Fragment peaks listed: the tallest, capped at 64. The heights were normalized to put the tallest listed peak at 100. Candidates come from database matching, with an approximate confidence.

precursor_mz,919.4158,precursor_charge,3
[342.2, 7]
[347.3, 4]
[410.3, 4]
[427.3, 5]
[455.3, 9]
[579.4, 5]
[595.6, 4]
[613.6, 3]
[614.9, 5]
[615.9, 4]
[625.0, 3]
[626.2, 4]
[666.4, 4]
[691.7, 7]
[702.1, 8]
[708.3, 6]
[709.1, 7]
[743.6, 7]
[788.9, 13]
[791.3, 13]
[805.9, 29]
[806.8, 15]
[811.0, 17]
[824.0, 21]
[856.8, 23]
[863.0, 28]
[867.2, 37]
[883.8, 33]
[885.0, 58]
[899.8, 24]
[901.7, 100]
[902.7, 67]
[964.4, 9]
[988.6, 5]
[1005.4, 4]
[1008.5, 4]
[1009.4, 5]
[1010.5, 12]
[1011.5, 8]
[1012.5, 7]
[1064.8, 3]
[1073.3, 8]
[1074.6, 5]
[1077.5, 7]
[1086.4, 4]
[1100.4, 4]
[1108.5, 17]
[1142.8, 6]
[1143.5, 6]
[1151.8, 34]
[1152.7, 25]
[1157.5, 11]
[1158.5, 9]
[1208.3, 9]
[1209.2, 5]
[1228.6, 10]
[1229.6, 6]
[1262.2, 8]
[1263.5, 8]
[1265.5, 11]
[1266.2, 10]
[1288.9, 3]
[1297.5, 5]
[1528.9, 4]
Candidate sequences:
1. INNISAEDRADTDLAM(ox)NDDD(cam)FLSK | 45%
2. INNISAEDRADTDLAM(ox)NDD(cam)DFLSK | 20%
3. INNISAEDRADTDLAM(ox)ND(cam)DDFLSK | 10%
4. something unlisted | 25%
Same sequence; the site is what is uncertain.
Fragment assignments, taking the likeliest candidate:
y3 347.3
y5 666.4
y8 1010.5
y9 1157.5
y9++ 579.4
y10 1228.6
y10++ 614.9
y20++ 1151.8
y21++ 1208.3
y21+++ 805.9
y22++ 1265.5
b3 342.2
b4 455.3
b13++ 708.3
b14 1528.9
b18++ 988.6
b22++ 1262.2
b15-H2O++ 791.3
a4 427.3
y8 iso1 1011.5
y9 iso1 1158.5
y10 iso1 1229.6

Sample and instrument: Species sampled: Saccharomyces cerevisiae. Conditions of this sample: material: Snf2-GFP affinity purification; extract: GFP nanobody pull-down, in-gel trypsin digest. Protease: trypsin. The data come from Orbitrap Fusion. Fragment masses are of low resolution, good to about 0.5 m/z.